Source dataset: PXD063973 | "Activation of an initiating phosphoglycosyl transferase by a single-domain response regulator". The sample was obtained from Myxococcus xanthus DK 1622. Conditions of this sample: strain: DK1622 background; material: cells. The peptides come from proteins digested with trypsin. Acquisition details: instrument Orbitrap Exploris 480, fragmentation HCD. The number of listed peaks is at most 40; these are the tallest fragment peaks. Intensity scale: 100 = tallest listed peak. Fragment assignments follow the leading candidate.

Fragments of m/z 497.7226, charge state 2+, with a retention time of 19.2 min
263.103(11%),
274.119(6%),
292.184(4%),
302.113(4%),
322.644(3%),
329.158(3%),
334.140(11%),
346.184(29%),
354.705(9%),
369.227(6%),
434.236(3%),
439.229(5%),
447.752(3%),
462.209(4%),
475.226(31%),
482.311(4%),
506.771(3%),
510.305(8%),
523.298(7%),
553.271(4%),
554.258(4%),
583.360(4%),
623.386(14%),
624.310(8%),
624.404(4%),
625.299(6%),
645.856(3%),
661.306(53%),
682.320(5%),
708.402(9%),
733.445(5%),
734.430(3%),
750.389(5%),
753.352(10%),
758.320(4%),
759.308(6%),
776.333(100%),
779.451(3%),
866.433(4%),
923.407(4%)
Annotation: {"y3": 346.18, "y4": 475.23, "y5": 661.31, "y6": 776.33, "y7": 923.41, "y7++": 462.21, "b3": 334.14, "y3-NH3": 329.16, "y5-NH3++": 322.64, "y6-H2O": 758.32, "y6-NH3": 759.31, "FD internal": 263.10, "DW-CO internal": 274.12, "DW internal": 302.11}
Ranking:
  AFDWEGNR, probability 99%
PTMs: none; Monoisotopic mass: 993.4304 Da; Error: +0.2 ppm; Backbone bonds with an ion: 5 of 7; From protein: Peptide chain release factor 3 (prfC, Q1CZP6); Protein positions: 485-492; Measured neutral mass: 993.431 Da; Order not shown by the fragments: G6-R8
Probable second peptide in the scan: AGKGPVLLEANTYR/3 at m/z 496.94, with y3 439.23, b6 510.31, y4 553.27, b7 623.39, y5 624.31, y6 753.35, y7 866.43